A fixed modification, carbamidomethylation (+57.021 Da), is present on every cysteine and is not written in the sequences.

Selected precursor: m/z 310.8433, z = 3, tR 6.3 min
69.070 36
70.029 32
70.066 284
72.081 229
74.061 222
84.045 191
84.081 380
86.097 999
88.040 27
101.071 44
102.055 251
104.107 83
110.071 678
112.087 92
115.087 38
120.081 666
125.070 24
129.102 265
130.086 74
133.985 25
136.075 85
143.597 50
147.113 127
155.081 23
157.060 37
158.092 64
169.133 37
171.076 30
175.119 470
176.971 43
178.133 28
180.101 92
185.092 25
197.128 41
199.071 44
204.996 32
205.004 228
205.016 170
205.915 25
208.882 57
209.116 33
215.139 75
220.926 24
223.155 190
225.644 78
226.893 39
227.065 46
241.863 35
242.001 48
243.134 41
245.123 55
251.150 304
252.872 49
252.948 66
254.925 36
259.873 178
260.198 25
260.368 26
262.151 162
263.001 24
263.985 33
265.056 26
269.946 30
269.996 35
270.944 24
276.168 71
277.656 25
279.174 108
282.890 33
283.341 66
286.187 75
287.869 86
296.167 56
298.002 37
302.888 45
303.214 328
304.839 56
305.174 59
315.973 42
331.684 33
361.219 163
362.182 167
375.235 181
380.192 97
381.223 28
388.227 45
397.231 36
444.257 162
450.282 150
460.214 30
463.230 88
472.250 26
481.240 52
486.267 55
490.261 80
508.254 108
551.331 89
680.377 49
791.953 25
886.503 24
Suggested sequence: HLETFKR (very high)
Calculated mass: 929.5083 Da
Error: -0.2 ppm
Matched intensity: 57%
Cleavages seen: 6 of 6
Observed mass: 929.508 Da
Order not shown by the fragments: none
Peak labels:
86.097 → L/I immonium
110.071 → H immonium
120.081 → F immonium
175.119 → y1
84.081 → K-NH3 immonium
303.214 → y2
251.150 → b2
102.055 → E immonium
74.061 → T immonium
84.045 → E-H2O immonium
223.155 → a2
362.182 → b3-H2O
450.282 → y3
380.192 → b3
112.087 → R-NH3 immonium
551.331 → y4
463.230 → b4-H2O
225.644 → y3^2
286.187 → y2-NH3
215.139 → internal-LE-CO
276.168 → y4^2
158.092 → y1-NH3
305.174 → precursor-H2O^3 13C
304.839 → precursor-H2O^3
481.240 → b4
143.597 → y2-NH3^2
680.377 → y5
388.227 → y6-H2O^2
243.134 → internal-LE
397.231 → y6^2
331.684 → y5-H2O^2

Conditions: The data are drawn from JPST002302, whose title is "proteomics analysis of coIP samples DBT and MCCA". The sample was obtained from Mus musculus. Conditions of this sample: treatment: IgG control pull-down. Proteins were proteolysed with trypsin. Measured on Q Exactive (HCD).